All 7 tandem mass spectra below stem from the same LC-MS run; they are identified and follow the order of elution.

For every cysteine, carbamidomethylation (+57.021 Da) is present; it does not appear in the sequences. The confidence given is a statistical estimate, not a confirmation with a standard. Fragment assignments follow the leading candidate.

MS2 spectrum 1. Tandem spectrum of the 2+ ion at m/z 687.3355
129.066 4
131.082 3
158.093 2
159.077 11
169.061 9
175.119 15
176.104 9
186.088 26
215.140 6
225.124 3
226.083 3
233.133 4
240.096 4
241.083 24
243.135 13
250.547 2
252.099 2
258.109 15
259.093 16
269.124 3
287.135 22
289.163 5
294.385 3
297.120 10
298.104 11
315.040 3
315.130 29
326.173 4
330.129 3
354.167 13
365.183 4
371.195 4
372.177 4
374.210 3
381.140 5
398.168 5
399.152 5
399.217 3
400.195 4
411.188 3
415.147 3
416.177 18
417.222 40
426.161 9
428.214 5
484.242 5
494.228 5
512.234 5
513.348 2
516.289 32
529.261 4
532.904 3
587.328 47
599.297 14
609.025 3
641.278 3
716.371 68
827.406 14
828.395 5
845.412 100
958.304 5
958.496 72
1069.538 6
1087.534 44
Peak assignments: 175.119 (y1 +R), 289.163 (y2 +N), 417.222 (y3 +Q), 516.289 (y4 +V), 587.328 (y5 +A), 716.371 (y6 +E), 845.412 (y7 +E), 958.496 (y8 +L), 1087.534 (y9 +E), 159.077 (b2 +TG), 287.135 (b3 +Q), 416.177 (b4 +E), 529.261 (b5 +L), 158.093 (y1-NH3), 400.195 (y3-NH3), 827.406 (y7-H2O), 828.395 (y7-NH3), 1069.538 (y9-H2O), 599.297 (y10-H2O^2+), 269.124 (b3-H2O), 398.168 (b4-H2O), 399.152 (b4-NH3), 512.234 (b5-NH3), 641.278 (b6-NH3), 131.082 (a2), 186.088 (GQ internal), 215.140 (EL-CO internal), 225.124 (EL-H2O internal), 240.096 (QE-H2O internal), 241.083 (EE-H2O internal), 243.135 (EL internal), 258.109 (QE internal), 259.093 (EE internal), 297.120 (GQE-H2O internal), 315.130 (GQE internal), 330.129 (EEA internal), 354.167 (ELE-H2O internal), 371.195 (QEL internal), 372.177 (ELE internal), 428.214 (GQEL internal)
Likeliest peptide: TGQELEEAVQNR (prob. 99%)
Modifications: none; Formula: C55H92N18O23; Calculated monoisotopic mass: 1372.6583 Da; Precursor mass error: -1.3 ppm; Bonds covered: 10 of 11; Species: Homo sapiens; Residues the ladder does not order: T1-G2

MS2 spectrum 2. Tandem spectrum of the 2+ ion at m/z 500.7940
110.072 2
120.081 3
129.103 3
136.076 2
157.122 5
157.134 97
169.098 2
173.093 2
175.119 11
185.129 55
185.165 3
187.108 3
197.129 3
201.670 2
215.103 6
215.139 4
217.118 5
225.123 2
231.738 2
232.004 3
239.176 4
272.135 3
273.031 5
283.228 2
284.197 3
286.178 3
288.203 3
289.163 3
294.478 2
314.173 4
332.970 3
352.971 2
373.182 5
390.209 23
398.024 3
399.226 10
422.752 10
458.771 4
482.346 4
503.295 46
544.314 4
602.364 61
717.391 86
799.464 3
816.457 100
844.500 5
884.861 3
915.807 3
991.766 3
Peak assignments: 175.119 (y1 +R), 289.163 (y2 +N), 390.209 (y3 +T), 503.295 (y4 +L), 602.364 (y5 +V), 717.391 (y6 +D), 816.457 (y7 +V), 185.129 (b2 +AI), 284.197 (b3 +V), 399.226 (b4 +D), 272.135 (y2-NH3), 373.182 (y3-NH3), 157.134 (a2), 187.108 (VD-CO internal), 197.129 (LT-H2O internal), 215.103 (VD internal), 215.139 (LT internal), 314.173 (VDV internal)
Likeliest peptide: AIVDVLTNR (prob. 99%)
Modifications: none; Formula: C43H77N13O14; Calculated monoisotopic mass: 999.5713 Da; Precursor mass error: +2.1 ppm; Bonds covered: 7 of 8; Species: Homo sapiens; Residues the ladder does not order: A1-I2

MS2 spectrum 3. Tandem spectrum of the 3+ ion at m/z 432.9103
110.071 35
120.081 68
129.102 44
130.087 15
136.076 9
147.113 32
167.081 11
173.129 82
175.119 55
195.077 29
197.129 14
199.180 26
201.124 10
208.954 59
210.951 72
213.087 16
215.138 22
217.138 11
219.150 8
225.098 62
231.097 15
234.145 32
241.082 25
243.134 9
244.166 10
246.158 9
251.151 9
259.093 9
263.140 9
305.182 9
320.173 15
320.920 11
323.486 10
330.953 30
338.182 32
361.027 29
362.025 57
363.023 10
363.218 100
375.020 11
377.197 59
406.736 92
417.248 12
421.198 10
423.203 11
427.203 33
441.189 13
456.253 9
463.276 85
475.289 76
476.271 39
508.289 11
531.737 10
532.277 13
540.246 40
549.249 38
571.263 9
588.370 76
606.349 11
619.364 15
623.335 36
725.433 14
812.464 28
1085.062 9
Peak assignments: 147.113 (y1 +K), 234.145 (y2 +S), 305.182 (y3 +A), 475.289 (y5 +GL), 588.370 (y6 +L), 725.433 (y7 +H), 363.218 (y7^2+), 812.464 (y8 +S), 406.736 (y8^2+), 463.276 (y9^2+ +L), 259.093 (b2 +Q[+0.9840]E), 129.102 (y1-H2O), 130.087 (y1-NH3), 201.124 (y4-NH3^2+), 241.082 (b2-H2O), 231.097 (a2), 320.173 (LSH-H2O internal), 338.182 (LSH internal), 110.071 (imm H)
Likeliest peptide: Q[+0.9840]EILSHLGLASK (prob. 99%)
Modifications: deamidation on Q1; Formula: C57H97N15O19; Calculated monoisotopic mass: 1295.7085 Da; Precursor mass error: +0.4 ppm; Bonds covered: 9 of 11; Species: Homo sapiens; Residues the ladder does not order: Q1-E2, G8-L9

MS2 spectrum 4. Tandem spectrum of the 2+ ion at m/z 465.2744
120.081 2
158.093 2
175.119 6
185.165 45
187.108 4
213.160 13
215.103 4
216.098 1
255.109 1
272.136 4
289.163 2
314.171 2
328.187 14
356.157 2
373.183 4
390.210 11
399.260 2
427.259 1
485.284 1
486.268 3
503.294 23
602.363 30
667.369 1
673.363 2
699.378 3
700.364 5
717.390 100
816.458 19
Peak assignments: 175.119 (y1 +R), 289.163 (y2 +N), 390.210 (y3 +T), 503.294 (y4 +L), 602.363 (y5 +V), 717.390 (y6 +D), 816.458 (y7 +V), 213.160 (b2 +IV), 328.187 (b3 +D), 427.259 (b4 +V), 158.093 (y1-NH3), 272.136 (y2-NH3), 373.183 (y3-NH3), 485.284 (y4-H2O), 486.268 (y4-NH3), 699.378 (y6-H2O), 700.364 (y6-NH3), 185.165 (a2), 399.260 (a4), 187.108 (VD-CO internal), 215.103 (VD internal), 216.098 (TN internal), 314.171 (VDV internal)
Likeliest peptide: IVDVLTNR (prob. 99%)
Modifications: none; Formula: C40H72N12O13; Calculated monoisotopic mass: 928.5342 Da; Precursor mass error: +0.1 ppm; Bonds covered: 7 of 7; Species: Homo sapiens; Residues the ladder does not order: none

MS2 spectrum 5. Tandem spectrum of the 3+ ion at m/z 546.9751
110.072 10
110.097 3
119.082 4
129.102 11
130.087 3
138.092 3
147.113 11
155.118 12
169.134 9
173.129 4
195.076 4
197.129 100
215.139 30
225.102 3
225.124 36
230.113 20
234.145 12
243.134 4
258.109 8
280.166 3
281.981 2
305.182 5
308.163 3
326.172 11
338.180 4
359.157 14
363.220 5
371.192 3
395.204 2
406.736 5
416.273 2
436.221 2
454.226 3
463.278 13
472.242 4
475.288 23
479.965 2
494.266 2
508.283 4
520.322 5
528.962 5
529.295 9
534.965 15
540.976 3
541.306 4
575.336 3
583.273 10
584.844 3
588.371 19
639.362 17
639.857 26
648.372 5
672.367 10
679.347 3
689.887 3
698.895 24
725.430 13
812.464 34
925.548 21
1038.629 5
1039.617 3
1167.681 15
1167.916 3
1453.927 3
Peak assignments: 147.113 (y1 +K), 234.145 (y2 +S), 305.182 (y3 +A), 475.288 (y5 +GL), 588.371 (y6 +L), 725.430 (y7 +H), 363.220 (y7^2+), 812.464 (y8 +S), 406.736 (y8^2+), 925.548 (y9 +L), 463.278 (y9^2+), 1038.629 (y10 +I), 1167.681 (y11 +E), 648.372 (y12^2+ +Q), 698.895 (y13^2+ +T), 243.134 (b2 +[+42.0106]-SL), 472.242 (b4 +TQ), 129.102 (y1-H2O), 130.087 (y1-NH3), 575.336 (y11-H2O^2+), 639.362 (y12-H2O^2+), 639.857 (y12-NH3^2+), 689.887 (y13-H2O^2+), 225.124 (b2-H2O), 326.172 (b3-H2O), 454.226 (b4-H2O), 583.273 (b5-H2O), 215.139 (a2), 540.976 (prec-H2O^3+), 230.113 (TQ internal), 258.109 (QE internal), 338.180 (LSH internal), 359.157 (TQE internal), 371.192 (QEI internal), 395.204 (SHLG internal), 110.072 (imm H), 541.306 (prec-H2O^3+ 13C)
Likeliest peptide: [+42.0106]-SLTQEILSHLGLASK (prob. 99%)
Modifications: acetylation on the N-terminus; Formula: C72H123N19O24; Calculated monoisotopic mass: 1637.8988 Da; Precursor mass error: +2.8 ppm; Bonds covered: 12 of 14; Species: Homo sapiens; Residues the ladder does not order: S1-L2, G11-L12

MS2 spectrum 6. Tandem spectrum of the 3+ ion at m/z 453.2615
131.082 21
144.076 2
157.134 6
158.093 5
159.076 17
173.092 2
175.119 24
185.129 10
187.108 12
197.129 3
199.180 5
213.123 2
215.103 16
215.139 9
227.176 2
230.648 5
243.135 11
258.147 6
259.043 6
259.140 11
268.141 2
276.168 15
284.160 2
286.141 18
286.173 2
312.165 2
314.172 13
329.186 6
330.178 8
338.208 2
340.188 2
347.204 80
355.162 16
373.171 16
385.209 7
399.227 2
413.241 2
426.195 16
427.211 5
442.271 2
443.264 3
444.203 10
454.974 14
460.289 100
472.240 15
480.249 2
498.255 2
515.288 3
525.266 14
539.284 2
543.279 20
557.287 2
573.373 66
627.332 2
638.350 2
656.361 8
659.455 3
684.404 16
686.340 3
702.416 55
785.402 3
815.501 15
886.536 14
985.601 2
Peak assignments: 175.119 (y1 +R), 276.168 (y2 +T), 347.204 (y3 +A), 460.289 (y4 +L), 230.648 (y4^2+), 573.373 (y5 +I), 702.416 (y6 +E), 815.501 (y7 +I), 886.536 (y8 +A), 985.601 (y9 +V), 159.076 (b2 +SA), 258.147 (b3 +V), 373.171 (b4 +D), 472.240 (b5 +V), 543.279 (b6 +A), 656.361 (b7 +I), 785.402 (b8 +E), 158.093 (y1-NH3), 259.140 (y2-NH3), 330.178 (y3-NH3), 443.264 (y4-NH3), 684.404 (y6-H2O), 355.162 (b4-H2O), 525.266 (b6-H2O), 638.350 (b7-H2O), 131.082 (a2), 157.134 (AI-CO internal), 173.092 (AT internal), 185.129 (AI internal), 187.108 (VD-CO internal), 199.180 (IL-CO internal), 215.103 (VD internal), 215.139 (IE-CO internal), 227.176 (IL internal), 243.135 (IE internal), 286.141 (AVD internal), 314.172 (VDV internal), 385.209 (AVDV internal), 399.227 (DVAI internal), 413.241 (VAIE internal)
Likeliest peptide: SAVDVAIEILATR (prob. 99%)
Modifications: none; Formula: C59H104N16O20; Calculated monoisotopic mass: 1356.7613 Da; Precursor mass error: +1.0 ppm; Bonds covered: 11 of 12; Species: Homo sapiens; Residues the ladder does not order: S1-A2

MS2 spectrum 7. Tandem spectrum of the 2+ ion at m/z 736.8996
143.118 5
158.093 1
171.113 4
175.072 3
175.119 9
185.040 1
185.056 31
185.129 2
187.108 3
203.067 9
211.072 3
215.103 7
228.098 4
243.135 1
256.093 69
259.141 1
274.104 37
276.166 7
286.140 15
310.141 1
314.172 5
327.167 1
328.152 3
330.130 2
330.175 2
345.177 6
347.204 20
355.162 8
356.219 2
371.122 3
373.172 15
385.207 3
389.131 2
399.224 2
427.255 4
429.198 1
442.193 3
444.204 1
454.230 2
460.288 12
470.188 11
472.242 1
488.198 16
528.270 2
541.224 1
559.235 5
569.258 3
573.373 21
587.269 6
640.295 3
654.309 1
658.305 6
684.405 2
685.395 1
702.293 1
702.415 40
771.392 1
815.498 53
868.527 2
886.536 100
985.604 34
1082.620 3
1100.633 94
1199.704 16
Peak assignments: 175.119 (y1 +R), 276.166 (y2 +T), 347.204 (y3 +A), 460.288 (y4 +L), 573.373 (y5 +I), 702.415 (y6 +E), 815.498 (y7 +I), 886.536 (y8 +A), 985.604 (y9 +V), 1100.633 (y10 +D), 1199.704 (y11 +V), 203.067 (b2 +DS), 274.104 (b3 +A), 373.172 (b4 +V), 488.198 (b5 +D), 587.269 (b6 +V), 658.305 (b7 +A), 771.392 (b8 +I), 158.093 (y1-NH3), 259.141 (y2-NH3), 330.175 (y3-NH3), 684.405 (y6-H2O), 685.395 (y6-NH3), 868.527 (y8-H2O), 1082.620 (y10-H2O), 185.056 (b2-H2O), 256.093 (b3-H2O), 355.162 (b4-H2O), 470.188 (b5-H2O), 569.258 (b6-H2O), 640.295 (b7-H2O), 175.072 (a2), 345.177 (a4), 143.118 (AV-CO internal), 171.113 (AV internal), 185.129 (AI internal), 187.108 (VD-CO internal), 215.103 (VD internal), 243.135 (IE internal), 286.140 (AVD internal), 314.172 (VDV internal), 356.219 (IEI internal), 385.207 (AVDV internal), 399.224 (DVAI internal), 427.255 (AIEI internal)
Likeliest peptide: DSAVDVAIEILATR (prob. 99%)
Modifications: none; Formula: C63H109N17O23; Calculated monoisotopic mass: 1471.7882 Da; Precursor mass error: -2.4 ppm; Bonds covered: 12 of 13; Species: Homo sapiens; Residues the ladder does not order: D1-S2

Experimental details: The analysed material came from Homo sapiens. Fragmentation method: HCD.